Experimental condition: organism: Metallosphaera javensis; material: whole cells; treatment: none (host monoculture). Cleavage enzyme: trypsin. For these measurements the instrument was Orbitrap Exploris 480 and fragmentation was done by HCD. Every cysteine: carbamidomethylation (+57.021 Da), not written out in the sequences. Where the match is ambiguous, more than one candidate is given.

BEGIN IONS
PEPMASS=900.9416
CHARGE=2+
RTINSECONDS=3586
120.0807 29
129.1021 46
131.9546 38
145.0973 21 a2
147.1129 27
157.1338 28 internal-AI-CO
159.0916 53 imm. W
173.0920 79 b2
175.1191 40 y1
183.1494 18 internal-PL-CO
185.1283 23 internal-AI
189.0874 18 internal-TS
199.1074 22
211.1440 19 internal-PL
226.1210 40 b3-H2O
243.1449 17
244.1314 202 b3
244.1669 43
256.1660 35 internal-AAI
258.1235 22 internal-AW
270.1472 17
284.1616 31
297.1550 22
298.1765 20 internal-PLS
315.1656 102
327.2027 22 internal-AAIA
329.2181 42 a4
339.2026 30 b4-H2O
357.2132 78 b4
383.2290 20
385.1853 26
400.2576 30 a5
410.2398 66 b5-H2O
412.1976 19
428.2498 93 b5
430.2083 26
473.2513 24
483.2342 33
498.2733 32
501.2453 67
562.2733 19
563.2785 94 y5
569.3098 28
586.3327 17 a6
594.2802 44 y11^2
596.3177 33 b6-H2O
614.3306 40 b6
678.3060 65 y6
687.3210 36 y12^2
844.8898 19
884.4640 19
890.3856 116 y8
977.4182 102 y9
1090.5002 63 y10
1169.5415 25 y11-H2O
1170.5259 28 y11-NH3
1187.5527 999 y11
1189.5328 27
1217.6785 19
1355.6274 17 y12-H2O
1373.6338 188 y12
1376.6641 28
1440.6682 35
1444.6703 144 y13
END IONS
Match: TAAIAWPLSPDDATSER, probability 0.99
Molecular formula: C78H121N21O28; Share of listed intensity explained: 78%; Cleavages seen: 11 of 16; Order not fixed by the main ion series: T1-A2, P10-D11, A13-E16